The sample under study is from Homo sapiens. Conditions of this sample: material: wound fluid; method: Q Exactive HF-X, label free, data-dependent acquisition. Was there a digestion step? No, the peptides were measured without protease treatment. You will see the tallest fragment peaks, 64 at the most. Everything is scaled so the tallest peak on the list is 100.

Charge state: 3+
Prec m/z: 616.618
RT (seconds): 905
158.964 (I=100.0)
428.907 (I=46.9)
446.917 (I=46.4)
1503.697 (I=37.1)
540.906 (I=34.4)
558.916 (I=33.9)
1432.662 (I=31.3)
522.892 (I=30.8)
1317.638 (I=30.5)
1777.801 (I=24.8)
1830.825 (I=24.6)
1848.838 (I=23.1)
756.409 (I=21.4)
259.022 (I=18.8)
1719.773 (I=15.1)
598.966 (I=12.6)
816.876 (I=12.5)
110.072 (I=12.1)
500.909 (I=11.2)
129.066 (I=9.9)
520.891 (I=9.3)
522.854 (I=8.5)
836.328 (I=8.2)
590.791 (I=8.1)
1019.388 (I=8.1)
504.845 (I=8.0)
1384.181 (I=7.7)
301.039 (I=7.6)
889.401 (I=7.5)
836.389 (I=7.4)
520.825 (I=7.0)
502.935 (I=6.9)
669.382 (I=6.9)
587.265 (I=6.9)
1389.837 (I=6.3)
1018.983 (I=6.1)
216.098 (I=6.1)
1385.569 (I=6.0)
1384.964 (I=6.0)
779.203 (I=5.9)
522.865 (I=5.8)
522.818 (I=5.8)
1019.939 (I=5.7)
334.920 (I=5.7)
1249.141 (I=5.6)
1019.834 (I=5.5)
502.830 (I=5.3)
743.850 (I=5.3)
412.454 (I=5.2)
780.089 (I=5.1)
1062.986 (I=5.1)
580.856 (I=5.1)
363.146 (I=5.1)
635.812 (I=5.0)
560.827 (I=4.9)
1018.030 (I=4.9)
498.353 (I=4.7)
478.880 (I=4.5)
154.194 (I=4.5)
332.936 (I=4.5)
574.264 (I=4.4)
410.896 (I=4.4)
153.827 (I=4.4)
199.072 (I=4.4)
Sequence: AGSEADHEGTHSTKRGHA
P(correct): 0.90
Mods: none
Monoisotopic mass: 1846.8306 Da
Matched intensity: 23%
Bond coverage: 8 of 17
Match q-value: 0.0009
Protein match: Fibrinogen alpha chain (FGA, P02671)
Protein positions: 607-624
Species: Homo sapiens
Order not fixed by the main ion series: A1-G2, E8-H11, T13-A18
What each peak is:
1503.697: y14
1432.662: y13
1317.638: y12
756.409: y7
1719.773: y16
816.876: y15^2
110.072: Imm-H
129.066: b2
590.791: y11^2
669.382: y6
216.098: b3